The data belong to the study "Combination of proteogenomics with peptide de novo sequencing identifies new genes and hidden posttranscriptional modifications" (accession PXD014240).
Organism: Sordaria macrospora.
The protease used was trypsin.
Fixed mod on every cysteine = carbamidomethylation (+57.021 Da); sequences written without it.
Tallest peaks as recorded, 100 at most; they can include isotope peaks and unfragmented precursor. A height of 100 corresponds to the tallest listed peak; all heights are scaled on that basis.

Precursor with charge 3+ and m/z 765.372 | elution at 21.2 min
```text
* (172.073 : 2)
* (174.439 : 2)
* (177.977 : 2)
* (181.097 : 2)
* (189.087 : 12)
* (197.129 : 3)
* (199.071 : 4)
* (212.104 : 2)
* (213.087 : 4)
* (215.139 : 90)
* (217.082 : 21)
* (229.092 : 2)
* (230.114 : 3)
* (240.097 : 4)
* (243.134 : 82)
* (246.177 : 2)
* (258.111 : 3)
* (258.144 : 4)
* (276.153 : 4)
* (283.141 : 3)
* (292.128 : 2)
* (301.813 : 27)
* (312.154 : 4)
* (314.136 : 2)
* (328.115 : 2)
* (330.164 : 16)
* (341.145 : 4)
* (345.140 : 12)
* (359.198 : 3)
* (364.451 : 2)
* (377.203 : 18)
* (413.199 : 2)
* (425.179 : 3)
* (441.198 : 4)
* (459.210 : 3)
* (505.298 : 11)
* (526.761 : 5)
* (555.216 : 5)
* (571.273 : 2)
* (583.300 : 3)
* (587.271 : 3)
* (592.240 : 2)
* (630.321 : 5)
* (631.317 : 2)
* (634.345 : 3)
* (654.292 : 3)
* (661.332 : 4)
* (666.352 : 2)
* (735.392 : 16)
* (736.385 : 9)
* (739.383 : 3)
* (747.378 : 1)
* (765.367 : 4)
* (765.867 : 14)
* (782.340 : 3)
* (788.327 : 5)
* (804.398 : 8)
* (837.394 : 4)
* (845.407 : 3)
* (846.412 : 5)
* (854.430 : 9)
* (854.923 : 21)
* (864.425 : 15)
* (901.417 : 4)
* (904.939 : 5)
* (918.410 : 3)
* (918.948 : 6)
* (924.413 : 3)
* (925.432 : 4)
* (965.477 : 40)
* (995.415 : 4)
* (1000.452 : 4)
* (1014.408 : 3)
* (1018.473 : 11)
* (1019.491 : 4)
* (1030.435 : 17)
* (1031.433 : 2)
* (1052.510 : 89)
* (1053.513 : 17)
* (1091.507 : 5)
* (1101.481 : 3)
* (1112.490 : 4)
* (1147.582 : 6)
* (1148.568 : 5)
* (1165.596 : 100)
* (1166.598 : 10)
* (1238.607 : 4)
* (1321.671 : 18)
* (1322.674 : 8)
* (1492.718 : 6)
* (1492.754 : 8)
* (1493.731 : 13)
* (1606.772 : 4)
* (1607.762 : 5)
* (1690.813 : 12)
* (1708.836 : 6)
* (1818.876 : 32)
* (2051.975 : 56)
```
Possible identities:
- LESEQTNGNGVLSTETEKTEK: high, 99%
Modifications: none; Molecular formula: C93H156N26O41; Monoisotopic mass: 2293.0921 Da; Matched intensity: 76%; Cleavages seen: 17 of 20; Source protein: pyridoxal kinase (SMACR_04882, A0A8S8ZXR6); Residues: 381-401; Protein's organism: Sordaria macrospora; Neutral mass: 2293.094 Da
Interpreted peaks: NG internal 172.07; ST internal 189.09; ES-H2O internal 199.07; QT-H2O internal 212.10; a2 215.14; ES internal 217.08; GNG internal 229.09; QT internal 230.11; b2 243.13; y2-H2O 258.14; y2 276.15; b3-H2O 312.15; b3 330.16; SEQ internal 345.14; y3-H2O 359.20; y3 377.20; b4-H2O 441.20; b4 459.21; y4 505.30; y9++ 526.76; y10++ 583.30; b5 587.27; y5 634.35; y6 735.39; prec+++ 765.37; y16-H2O++ 845.41; y7-H2O 846.41; y16++ 854.43; y7 864.43; y8 965.48; b10 1030.44; b10 M+1 1031.43; y9 1052.51; y9 M+1 1053.51; b11-NH3 1112.49; y10-H2O 1147.58; y10-NH3 1148.57; y10 1165.60; y10 M+1 1166.60; y12 1321.67; y12 M+1 1322.67; y14 1492.75; y15 1606.77; y15 M+1 1607.76; y16-NH3 1690.81; y17-NH3 1818.88; y19 2051.98